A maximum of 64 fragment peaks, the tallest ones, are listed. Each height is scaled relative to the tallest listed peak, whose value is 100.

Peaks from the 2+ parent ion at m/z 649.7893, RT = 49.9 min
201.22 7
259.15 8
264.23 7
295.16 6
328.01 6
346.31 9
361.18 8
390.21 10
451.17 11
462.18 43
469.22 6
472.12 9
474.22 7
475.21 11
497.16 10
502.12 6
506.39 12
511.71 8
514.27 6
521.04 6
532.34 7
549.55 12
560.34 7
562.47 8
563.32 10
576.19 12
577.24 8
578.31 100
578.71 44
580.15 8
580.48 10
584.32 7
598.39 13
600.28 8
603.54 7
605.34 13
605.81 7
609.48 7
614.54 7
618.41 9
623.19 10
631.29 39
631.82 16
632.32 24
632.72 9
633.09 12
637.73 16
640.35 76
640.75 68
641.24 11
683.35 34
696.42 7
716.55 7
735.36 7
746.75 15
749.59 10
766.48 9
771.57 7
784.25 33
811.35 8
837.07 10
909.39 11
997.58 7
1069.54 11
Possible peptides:
1) NDC[Carbamidomethyl]YNGITSVR, probability 98%
Modified residues: carbamidomethylation on C3; Chemical formula: C52H83N17O20S; Precursor mass error: -6.2 ppm; Share of listed intensity explained: 17%; Backbone bonds with an ion: 4 of 10; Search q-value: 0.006; From protein: Uncharacterized protein (AB1Y20_010481, A0AB34IRM0); Location: 633-643; Measured neutral mass: 1297.564 Da
Explained peaks:
201.22 7 none
259.15 8 none
264.23 7 none
295.16 6 none
328.01 6 none
346.31 9 none
361.18 8 y3
390.21 10 b3
451.17 11 none
462.18 43 y4
469.22 6 none
472.12 9 none
474.22 7 none
475.21 11 none
497.16 10 none
502.12 6 none
506.39 12 none
511.71 8 none
514.27 6 none
521.04 6 none
532.34 7 none
549.55 12 none
560.34 7 none
562.47 8 none
563.32 10 none
576.19 12 none
577.24 8 none
578.31 100 none
578.71 44 none
580.15 8 none
580.48 10 none
584.32 7 none
598.39 13 none
600.28 8 none
603.54 7 none
605.34 13 none
605.81 7 none
609.48 7 none
614.54 7 y6-H2O
618.41 9 none
623.19 10 none
631.29 39 none
631.82 16 none
632.32 24 none
632.72 9 none
633.09 12 none
637.73 16 none
640.35 76 p-H2O(2+)
640.75 68 none
641.24 11 none
683.35 34 none
696.42 7 none
716.55 7 none
735.36 7 none
746.75 15 none
749.59 10 none
766.48 9 none
771.57 7 none
784.25 33 none
811.35 8 none
837.07 10 none
909.39 11 y8
997.58 7 none
1069.54 11 y9

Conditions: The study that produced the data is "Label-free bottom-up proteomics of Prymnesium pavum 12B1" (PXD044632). Biological source: Prymnesium parvum. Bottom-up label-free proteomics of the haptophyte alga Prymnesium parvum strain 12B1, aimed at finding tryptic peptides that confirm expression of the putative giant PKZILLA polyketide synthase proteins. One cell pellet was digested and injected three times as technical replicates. Sample details: strain: 12B1; material: lyophilized cell pellet; extract: tryptic peptides (urea/SDS lysate). Enzymatic digestion was performed using trypsin. Data were collected with CID fragmentation on Orbitrap Fusion. Fragment tolerance: 0.5 m/z.